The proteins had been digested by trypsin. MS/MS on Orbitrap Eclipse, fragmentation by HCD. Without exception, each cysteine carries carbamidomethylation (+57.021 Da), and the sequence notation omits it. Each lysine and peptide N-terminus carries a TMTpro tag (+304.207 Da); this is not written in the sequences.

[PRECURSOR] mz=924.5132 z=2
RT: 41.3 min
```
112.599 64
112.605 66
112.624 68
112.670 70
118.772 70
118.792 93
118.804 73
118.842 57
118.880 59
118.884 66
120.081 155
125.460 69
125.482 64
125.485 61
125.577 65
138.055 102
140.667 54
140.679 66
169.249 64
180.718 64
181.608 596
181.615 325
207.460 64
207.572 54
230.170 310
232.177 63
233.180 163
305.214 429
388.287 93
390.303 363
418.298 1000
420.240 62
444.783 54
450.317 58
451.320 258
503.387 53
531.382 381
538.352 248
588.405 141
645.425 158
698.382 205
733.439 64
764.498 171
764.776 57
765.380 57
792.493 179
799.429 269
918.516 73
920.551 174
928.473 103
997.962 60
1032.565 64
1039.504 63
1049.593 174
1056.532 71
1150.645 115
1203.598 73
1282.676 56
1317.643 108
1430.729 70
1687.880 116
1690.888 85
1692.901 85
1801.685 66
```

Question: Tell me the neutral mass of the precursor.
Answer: 1847.012 Da, obtained as 2 × (m/z − 1.00728).

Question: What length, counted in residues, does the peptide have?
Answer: Its length is 11 residues.

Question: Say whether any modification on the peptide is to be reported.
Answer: Modifications to report: none.

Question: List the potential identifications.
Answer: LLGGFQETCSK
ID confidence: near certain, 99%

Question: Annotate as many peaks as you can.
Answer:
  120.08 immonium F
  305.21 whole tag
  390.30 a1
  418.30 b1
  451.32 y1
  503.39 a2
  531.38 b2
  538.35 y2
  588.41 b3
  645.43 b4
  698.38 y3
  764.50 a5
  792.49 b5
  799.43 y4
  920.55 b6
  928.47 y5
  1032.57 b7-NH3
  1039.50 y6-NH3
  1049.59 b7
  1056.53 y6
  1150.65 b8
  1203.60 y7
  1317.64 y9
  1430.73 y10

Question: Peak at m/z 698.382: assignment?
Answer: That's y3 at m/z 698.382, in other words the last 3 residues (CSK), charge 1+.